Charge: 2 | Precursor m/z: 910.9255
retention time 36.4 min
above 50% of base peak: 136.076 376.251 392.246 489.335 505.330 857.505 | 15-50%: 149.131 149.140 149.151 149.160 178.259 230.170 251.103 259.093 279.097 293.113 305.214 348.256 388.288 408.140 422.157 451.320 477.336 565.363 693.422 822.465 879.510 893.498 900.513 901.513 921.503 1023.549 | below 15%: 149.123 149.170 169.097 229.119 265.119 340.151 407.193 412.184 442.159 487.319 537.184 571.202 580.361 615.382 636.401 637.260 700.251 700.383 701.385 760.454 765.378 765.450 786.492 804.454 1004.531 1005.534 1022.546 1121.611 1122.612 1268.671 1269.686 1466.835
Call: YDYEEVEAEGANK(tmtpro)
P(correct): 90%
Mods: a TMTpro tag on K13
Mass error: -4.0 ppm
Matched intensity: 34%
Cleavages seen: 11 of 12
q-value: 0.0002
Species: Mus musculus
Order not shown by the fragments: Y1-D2
Peak assignments:
imm Y: 136.08
a2: 251.10
b2: 279.10
intact tag: 305.21
internal DYE: 408.14
internal YEE: 422.16
b3: 442.16
y1: 451.32
internal DYEE: 537.18
y2: 565.36
b4: 571.20
y3: 636.40
y4: 693.42
b5: 700.25
y5-H2O: 804.45
y5: 822.47
y6: 893.50
y7-H2O: 1004.53
y7: 1022.55
y7 M+1: 1023.55
y8: 1121.61
y8 M+1: 1122.61

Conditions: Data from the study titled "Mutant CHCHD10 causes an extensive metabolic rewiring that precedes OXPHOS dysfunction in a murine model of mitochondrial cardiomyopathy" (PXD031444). The sample was taken from Mus musculus. The sample: material: heart. The peptides come from proteins digested with trypsin. Fragmentation was carried out by HCD, with Orbitrap Fusion Lumos as the instrument.